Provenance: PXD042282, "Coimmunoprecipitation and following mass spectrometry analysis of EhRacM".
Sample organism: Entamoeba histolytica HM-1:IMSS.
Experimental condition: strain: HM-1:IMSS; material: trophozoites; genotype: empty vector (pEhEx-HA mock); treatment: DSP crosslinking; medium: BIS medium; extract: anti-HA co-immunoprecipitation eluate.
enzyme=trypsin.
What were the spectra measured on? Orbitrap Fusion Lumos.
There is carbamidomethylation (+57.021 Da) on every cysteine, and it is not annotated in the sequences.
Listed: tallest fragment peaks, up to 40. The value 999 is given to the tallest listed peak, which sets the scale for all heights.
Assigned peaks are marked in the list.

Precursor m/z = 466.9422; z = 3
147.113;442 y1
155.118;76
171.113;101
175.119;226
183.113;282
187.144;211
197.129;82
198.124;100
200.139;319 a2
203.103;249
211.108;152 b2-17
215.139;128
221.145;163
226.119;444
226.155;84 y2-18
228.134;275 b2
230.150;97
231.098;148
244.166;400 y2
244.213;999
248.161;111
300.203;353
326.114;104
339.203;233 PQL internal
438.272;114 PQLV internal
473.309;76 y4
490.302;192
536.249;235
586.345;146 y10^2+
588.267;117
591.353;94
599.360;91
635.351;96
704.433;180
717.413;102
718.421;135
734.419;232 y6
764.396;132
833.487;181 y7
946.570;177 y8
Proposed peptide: INPQLVFNTKPK 99%
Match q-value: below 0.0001; Protein's organism: Entamoeba histolytica